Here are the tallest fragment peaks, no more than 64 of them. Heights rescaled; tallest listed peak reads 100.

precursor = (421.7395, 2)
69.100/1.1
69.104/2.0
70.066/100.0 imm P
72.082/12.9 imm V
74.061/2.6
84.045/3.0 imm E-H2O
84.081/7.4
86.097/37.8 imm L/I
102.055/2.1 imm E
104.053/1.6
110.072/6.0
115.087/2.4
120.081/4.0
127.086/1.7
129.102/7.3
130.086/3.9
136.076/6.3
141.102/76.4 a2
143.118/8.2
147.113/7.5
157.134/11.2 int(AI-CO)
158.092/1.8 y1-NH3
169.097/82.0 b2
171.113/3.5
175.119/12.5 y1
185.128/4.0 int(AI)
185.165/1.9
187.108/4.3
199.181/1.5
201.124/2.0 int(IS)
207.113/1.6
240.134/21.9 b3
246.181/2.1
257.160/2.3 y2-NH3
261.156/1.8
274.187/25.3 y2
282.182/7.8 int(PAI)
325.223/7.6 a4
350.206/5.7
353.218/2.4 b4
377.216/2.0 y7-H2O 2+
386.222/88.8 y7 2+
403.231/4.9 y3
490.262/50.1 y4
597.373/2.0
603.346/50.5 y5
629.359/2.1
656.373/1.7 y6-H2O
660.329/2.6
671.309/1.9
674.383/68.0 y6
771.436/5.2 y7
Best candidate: APAISEVR - very high, 99%
Modifications: none | Calculated mass: 841.4658 Da | Error: -1.6 ppm | Explained intensity: 88% | Cleavages seen: 7 of 7 | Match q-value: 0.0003 | Source protein: ornithine aminotransferase (rocD, A0ABX6EFV4) | Location: 322-329 | Observed mass: 841.464 Da | Order not fixed by the main ion series: none

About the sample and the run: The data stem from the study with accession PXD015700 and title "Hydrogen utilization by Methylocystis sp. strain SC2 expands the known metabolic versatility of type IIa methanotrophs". In terms of species, the sample is from Methylocystis hydrogenophila. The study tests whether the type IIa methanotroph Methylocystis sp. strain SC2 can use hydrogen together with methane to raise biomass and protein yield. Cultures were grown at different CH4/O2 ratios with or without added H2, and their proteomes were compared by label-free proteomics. Recorded for this sample: strain: SC2; material: cells. Proteins were subjected to digestion with trypsin. The spectra were recorded on Q Exactive.